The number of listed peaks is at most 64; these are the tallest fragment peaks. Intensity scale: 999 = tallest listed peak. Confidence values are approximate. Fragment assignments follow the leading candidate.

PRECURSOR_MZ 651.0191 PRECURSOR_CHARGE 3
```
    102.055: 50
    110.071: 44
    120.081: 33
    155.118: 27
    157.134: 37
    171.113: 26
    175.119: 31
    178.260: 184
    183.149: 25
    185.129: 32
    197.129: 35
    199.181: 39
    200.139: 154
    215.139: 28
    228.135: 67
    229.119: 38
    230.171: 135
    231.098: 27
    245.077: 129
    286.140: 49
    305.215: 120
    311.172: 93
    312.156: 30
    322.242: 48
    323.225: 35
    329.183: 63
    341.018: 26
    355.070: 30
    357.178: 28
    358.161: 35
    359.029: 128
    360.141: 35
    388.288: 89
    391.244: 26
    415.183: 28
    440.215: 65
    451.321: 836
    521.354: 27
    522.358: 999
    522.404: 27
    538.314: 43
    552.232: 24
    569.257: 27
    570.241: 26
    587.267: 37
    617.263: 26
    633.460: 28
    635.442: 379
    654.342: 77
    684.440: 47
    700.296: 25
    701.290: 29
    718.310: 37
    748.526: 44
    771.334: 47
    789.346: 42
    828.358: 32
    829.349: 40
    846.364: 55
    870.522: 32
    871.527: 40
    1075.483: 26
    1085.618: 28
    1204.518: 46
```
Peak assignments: 451.321 [y1 +K(+304.21)], 522.358 [y2 +A], 635.442 [y3 +I], 748.526 [y4 +I], 228.135 [b2 +NL], 329.183 [b3 +T], 587.267 [b5 +EE], 718.310 [b6 +M], 789.346 [b7 +A], 846.364 [b8 +G], 311.172 [b3-H2O], 312.156 [b3-NH3], 440.215 [b4-H2O], 569.257 [b5-H2O], 570.241 [b5-NH3], 700.296 [b6-H2O], 771.334 [b7-H2O], 828.358 [b8-H2O], 200.139 [a2], 157.134 [int. IA-CO], 171.113 [int. GL], 185.129 [int. IA], 197.129 [int. LT-H2O], 215.139 [int. LT], 229.119 [int. LD], 231.098 [int. TE], 245.077 [int. DE], 286.140 [int. GLD], 357.178 [int. AGLD], 358.161 [int. LDE], 360.141 [int. TEE], 415.183 [int. GLDE], 102.055 [imm. E], 305.215 [whole tag]
Proposed sequence: NLTEEMAGLDEIIAK(+304.21)
Posterior probability: 0.99
Molecular formula: C78[13C]7H144N18[15N]2O29S; Error: +2.6 ppm; Matched intensity: 72%; Cleavages seen: 10 of 14; Protein: Myosin-6 (Myh6, Q02566); Organism: Mus musculus

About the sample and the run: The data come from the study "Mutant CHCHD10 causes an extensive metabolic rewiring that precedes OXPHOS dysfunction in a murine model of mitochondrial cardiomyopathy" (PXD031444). Sample source (organism): Mus musculus. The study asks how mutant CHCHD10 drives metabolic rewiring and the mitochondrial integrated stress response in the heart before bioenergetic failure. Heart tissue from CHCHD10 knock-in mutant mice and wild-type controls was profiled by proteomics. Sample conditions: material: heart. The sample was digested using trypsin. Precursors were fragmented using HCD; instrument: Orbitrap Fusion Lumos.